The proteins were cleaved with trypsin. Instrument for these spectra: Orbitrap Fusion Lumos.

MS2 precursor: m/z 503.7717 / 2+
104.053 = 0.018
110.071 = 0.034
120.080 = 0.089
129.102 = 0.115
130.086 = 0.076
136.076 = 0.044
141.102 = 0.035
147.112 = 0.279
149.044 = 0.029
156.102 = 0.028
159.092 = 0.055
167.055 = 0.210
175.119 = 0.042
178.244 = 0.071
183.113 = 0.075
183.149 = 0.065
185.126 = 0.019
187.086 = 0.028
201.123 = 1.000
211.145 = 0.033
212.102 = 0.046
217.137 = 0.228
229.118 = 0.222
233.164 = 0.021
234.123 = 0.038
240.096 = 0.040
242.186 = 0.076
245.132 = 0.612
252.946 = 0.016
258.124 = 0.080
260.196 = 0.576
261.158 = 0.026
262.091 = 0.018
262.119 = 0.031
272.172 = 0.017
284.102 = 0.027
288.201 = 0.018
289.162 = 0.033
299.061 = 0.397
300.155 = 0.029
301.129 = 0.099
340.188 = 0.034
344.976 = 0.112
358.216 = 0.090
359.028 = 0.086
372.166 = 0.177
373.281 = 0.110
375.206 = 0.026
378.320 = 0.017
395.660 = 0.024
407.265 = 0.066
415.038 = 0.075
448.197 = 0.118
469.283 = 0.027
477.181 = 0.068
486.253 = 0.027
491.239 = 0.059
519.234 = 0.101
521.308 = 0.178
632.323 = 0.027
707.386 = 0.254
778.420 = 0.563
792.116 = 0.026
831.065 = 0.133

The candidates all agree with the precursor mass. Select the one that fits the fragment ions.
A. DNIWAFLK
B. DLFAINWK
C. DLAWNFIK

Candidate C.

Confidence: almost certain, 99%
Peak labels:
| m/z | ion |
|---|---|
| 147.112 | y1 |
| 260.196 | y2 |
| 407.265 | y3 |
| 521.308 | y4 |
| 261.158 | y4^2 |
| 707.386 | y5 |
| 778.420 | y6 |
| 229.118 | b2 |
| 300.155 | b3 |
| 129.102 | y1-18 |
| 130.086 | y1-17 |
| 242.186 | y2-18 |
| 201.123 | a2 |
| 234.123 | int NF-28 |
| 258.124 | int AW |
| 262.119 | int NF |
| 301.129 | int WN |
| 372.166 | int AWN |
| 448.197 | int WNF |
| 519.234 | int AWNF |
| 120.080 | imm. F |
| 159.092 | imm. W |